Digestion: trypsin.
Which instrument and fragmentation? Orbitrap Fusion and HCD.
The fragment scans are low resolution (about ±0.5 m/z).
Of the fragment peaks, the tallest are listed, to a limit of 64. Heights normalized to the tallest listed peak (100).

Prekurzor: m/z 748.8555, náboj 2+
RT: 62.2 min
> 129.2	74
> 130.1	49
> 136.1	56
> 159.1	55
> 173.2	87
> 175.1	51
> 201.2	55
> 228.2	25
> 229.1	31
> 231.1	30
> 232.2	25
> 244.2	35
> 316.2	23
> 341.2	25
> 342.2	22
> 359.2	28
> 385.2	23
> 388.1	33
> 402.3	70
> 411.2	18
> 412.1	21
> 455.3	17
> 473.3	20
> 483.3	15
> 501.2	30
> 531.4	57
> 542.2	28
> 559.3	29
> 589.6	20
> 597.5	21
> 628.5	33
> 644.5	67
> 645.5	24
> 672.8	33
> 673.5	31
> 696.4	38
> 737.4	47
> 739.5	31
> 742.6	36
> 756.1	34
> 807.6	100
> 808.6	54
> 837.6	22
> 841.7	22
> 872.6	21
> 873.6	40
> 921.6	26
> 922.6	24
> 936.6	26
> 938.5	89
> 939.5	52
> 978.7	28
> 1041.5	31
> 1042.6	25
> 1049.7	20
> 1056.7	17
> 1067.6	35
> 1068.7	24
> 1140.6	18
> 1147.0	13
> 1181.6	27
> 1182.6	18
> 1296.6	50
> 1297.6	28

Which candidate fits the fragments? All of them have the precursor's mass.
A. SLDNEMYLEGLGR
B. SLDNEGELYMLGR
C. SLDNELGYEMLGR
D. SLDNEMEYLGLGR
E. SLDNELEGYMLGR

SLDNEMYLEGLGR, choice A.

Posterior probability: 99%
Peak annotations:
m/z 175.1: y1+
m/z 232.2: y2+
m/z 402.3: y4+
m/z 531.4: y5+
m/z 644.5: y6+
m/z 807.6: y7+
m/z 938.5: y8+
m/z 1067.6: y9+
m/z 1181.6: y10+
m/z 1296.6: y11+
m/z 201.2: b2+
m/z 316.2: b3+
m/z 559.3: b5+
m/z 385.2: y4-NH3+
m/z 412.1: b4-H2O+
m/z 542.2: b5-NH3+
m/z 173.2: a2+
m/z 136.1: Y immonium
m/z 645.5: y6+ M+1
m/z 808.6: y7+ M+1
m/z 939.5: y8+ M+1
m/z 1068.7: y9+ M+1
m/z 1182.6: y10+ M+1
m/z 1297.6: y11+ M+1